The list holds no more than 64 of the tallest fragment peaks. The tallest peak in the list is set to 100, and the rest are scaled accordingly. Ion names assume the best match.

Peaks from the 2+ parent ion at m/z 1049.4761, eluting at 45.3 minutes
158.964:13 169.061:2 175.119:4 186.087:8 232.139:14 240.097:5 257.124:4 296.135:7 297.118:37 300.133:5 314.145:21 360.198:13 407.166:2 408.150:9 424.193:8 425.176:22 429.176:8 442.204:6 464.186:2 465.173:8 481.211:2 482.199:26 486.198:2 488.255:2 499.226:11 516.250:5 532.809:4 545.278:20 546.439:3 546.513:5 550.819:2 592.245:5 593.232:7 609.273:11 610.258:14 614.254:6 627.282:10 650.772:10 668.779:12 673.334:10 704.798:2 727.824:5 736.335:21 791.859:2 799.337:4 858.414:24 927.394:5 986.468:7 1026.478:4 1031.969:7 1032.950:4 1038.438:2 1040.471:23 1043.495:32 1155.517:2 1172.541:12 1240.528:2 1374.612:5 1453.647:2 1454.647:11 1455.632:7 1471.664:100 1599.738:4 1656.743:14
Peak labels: 175.12 (y1 +R) | 232.14 (y2 +G) | 360.20 (y3 +Q) | 488.26 (y4 +Q) | 545.28 (y5 +G) | 673.33 (y6 +Q) | 858.41 (y8 +GQ) | 986.47 (y9 +Q) | 1043.50 (y10 +G) | 1172.54 (y11 +E) | 1374.61 (y12 +W[Oxidation]) | 1471.66 (y13 +P) | 736.34 (y13^2) | 1599.74 (y14 +Q) | 1656.74 (y15 +G) | 186.09 (b2 +QG) | 314.15 (b3 +Q) | 442.20 (b4 +Q) | 499.23 (b5 +G) | 627.28 (b6 +Q) | 1240.53 (b11) | 1026.48 (y10-17) | 1155.52 (y11-17) | 1453.65 (y13-18) | 1454.65 (y13-17) | 727.82 (y13-17^2) | 791.86 (y14-17^2) | 169.06 (b2-17) | 296.14 (b3-18) | 297.12 (b3-17) | 424.19 (b4-18) | 425.18 (b4-17) | 481.21 (b5-18) | 482.20 (b5-17) | 609.27 (b6-18) | 610.26 (b6-17) | 1040.47 (parent-18^2) | 257.12 (int(QQ)) | 300.13 (int(PW[Oxidation])) | 429.18 (int(PW[Oxidation]E)) | 486.20 (int(PW[Oxidation]EG)) | 614.25 (int(PW[Oxidation]EGQ))
Top candidate: QGQQGQPW[Oxidation]EGQGQQGQQGR
Chance of being right: 90%
PTMs: oxidation on W8; Bond coverage: 16 of 18; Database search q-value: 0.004; Observed mass: 2096.938 Da; Residues whose order the peaks leave open: Q1-G2, G12-Q13

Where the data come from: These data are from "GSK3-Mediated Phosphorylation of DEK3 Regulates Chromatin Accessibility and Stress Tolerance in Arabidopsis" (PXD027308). organism=Arabidopsis thaliana. Sample conditions: material: seedling nuclei; time: 10 days old; genotype: DEK3 T313D-GFP (phospho-mimic); treatment: GFP immunoprecipitation; extract: anti-GFP pull-down of cross-linked nuclear extract. Proteins were subjected to digestion with trypsin. Spectra were recorded on Q Exactive using HCD fragmentation.